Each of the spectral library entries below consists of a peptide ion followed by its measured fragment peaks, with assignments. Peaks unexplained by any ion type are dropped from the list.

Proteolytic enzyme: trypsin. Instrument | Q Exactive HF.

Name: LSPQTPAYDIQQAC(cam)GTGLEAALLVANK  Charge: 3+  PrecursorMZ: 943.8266
101.071  26 <imm Q>
129.102  60 <y1-H2O>
136.076  66 <imm Y>
147.112  20 <y1>
201.123  54 <b2>
226.118  71 <int PQ>
229.118  15 <int DI>
257.124  20 <int QQ>
261.156  51 <y2>
309.156  49 <int PQT-H2O>
327.166  93 <int PQT>
332.191  100 <y3>
431.261  62 <y4>
447.188  18 <int PAYD>
509.270  18 <b5-H2O>
527.282  60 <b5>
544.345  56 <y5>
728.465  16 <y7>
799.503  42 <y8>
928.546  75 <y9>
973.466  16 <b9>
1086.555  19 <b10>
1098.653  21 <y11>
1256.725  17 <y13>
1416.755  58 <y14>
Posterior probability: 0.90